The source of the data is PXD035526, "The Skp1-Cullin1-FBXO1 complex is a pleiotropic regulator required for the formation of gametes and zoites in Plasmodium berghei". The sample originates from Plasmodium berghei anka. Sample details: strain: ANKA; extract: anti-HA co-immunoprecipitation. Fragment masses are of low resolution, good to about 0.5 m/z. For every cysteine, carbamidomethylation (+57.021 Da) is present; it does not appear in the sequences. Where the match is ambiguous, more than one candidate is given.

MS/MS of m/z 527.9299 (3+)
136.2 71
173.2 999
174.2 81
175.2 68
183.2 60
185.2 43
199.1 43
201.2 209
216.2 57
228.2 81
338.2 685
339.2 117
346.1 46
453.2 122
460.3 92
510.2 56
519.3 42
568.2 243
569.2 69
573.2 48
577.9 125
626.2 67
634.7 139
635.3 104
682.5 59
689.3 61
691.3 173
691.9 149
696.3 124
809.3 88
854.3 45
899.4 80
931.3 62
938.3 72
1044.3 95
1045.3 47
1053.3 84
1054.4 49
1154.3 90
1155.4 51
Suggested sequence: TVINTDELKN(+0.98)DYR
Conf.: 99%
Modifications: deamidation on N10
Elemental formula: C67H108N18O26
Monoisotopic mass: 1580.7682 Da
Intensity explained: 70%
Bond coverage: 10 of 12
Observed mass: 1580.768 Da
Residues whose order the peaks leave open: T1-V2, Y12-R13
Annotation:
- 173.2: a2
- 338.2: y2
- 568.2: y4
- 201.2: b2
- 691.3: y11^2
- 634.7: y10^2
- 577.9: y9^2
- 696.3: y5
- 453.2: y3
- 1154.3: y9
- 809.3: y6
- 1053.3: y8
- 938.3: y7
- 136.2: Imm-Y
- 569.2: y4 13C
- 183.2: b2-H2O
- 682.5: y11-H2O^2
- 1155.4: y9 13C
- 1054.4: y8 13C